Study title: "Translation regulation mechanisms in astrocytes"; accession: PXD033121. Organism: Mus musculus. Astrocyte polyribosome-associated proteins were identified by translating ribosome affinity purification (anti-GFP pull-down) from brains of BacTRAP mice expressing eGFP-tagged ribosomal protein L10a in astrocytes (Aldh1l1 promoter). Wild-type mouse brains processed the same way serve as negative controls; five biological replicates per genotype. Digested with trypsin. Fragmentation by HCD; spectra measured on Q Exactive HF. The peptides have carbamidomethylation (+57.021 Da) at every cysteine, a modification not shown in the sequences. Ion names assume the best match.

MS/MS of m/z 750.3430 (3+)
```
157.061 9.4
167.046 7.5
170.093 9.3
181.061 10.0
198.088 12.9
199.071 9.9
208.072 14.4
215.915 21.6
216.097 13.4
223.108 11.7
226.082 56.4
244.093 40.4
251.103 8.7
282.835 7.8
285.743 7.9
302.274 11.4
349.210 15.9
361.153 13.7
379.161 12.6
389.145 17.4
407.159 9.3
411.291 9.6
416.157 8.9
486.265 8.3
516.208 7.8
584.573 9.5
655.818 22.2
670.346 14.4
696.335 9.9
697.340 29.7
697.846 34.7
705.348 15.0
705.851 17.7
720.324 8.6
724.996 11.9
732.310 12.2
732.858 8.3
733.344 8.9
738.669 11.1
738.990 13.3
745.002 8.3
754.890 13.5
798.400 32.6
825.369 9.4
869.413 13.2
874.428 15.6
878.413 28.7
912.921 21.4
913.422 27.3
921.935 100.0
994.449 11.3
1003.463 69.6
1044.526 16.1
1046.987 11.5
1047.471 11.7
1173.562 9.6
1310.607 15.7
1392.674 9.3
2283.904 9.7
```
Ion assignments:
349.210  y3 +TTK
486.265  y4 +H
874.428  y7 +HNH
1044.526  y9 +GL
1173.562  y10 +E
655.818  y11++ +H
705.348  y12++ +V
754.890  y13++ +V
798.400  y14++ +S
878.413  y15++ +C
921.935  y16++ +S
1003.463  y17++ +Y
1046.987  y18++ +S
157.061  b1 +(ac)-N
244.093  b2 +S
407.159  b3 +Y
1392.674  y12-NH3
869.413  y15-H2O++
912.921  y16-H2O++
913.422  y16-NH3++
994.449  y17-H2O++
226.082  b2-H2O
389.145  b3-H2O
216.097  a2
379.161  a3
223.108  internal SY-CO
251.103  internal SY
705.851  y12++ isotope
Suggested sequence: (ac)-NSYSCSVVHEGLHNHHTTK (prob. 90%)
Molecular formula: C94H141N31O32S; Mass error: -0.4 ppm; Backbone bonds with an ion: 13 of 18; Order taken from the database: G11-L12, H13-H15, T17-K19